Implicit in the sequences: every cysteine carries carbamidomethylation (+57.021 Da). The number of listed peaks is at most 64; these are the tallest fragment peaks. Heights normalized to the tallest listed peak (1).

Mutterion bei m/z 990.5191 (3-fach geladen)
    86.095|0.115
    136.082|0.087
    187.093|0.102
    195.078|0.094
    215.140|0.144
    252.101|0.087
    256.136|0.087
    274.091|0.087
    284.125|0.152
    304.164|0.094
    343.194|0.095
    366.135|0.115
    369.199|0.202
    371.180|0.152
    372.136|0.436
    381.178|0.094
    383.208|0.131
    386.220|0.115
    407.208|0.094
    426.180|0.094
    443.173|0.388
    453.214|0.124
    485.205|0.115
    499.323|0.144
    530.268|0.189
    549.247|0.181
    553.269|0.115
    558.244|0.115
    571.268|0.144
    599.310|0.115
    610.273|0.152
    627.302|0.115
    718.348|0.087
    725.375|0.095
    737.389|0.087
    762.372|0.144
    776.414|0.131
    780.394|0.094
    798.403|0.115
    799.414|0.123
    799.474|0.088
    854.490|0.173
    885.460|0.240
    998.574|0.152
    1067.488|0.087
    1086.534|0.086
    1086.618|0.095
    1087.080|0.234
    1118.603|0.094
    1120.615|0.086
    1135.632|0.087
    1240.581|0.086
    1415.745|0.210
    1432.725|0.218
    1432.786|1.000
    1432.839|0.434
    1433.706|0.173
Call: NPGESVTLPCNALAIPEAHLSWILPNR 0.90
Mods: only the fixed ones
Chemical formula: C132H209N37O39S
Share of listed intensity explained: 42%
Backbone bonds with an ion: 8 of 26
Protein: Matrix-remodeling-associated protein 5 (MXRA5, Q9NR99)
Location: 590-616
Species: Homo sapiens
Fragment ions: imm(L/I) = 86.095; b2-17 = 195.078; b3-17 = 252.101; int PGE = 284.125; int LPC = 371.180; int PCN = 372.136; y3 = 386.220; int PCNA = 443.173; b5 = 485.205; int PCNALA = 627.302; b8-18 = 780.394; b8 = 798.403; y8 = 998.574; b21^2 = 1086.534; y9-17 = 1118.603; y9 = 1135.632; b12 = 1240.581; y12-17 = 1415.745; y12 = 1432.786

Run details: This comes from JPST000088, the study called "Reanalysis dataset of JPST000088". Derived from Homo sapiens. Human dermal fibroblast proteome digested, analysed without prefractionation on a two-meter-long monolithic silica C18 capillary column coupled to a TripleTOF 5600; searched with ProteinPilot, X!Tandem and Comet at 1% FDR. Protease used: trypsin. Acquired on TripleTOF 5600.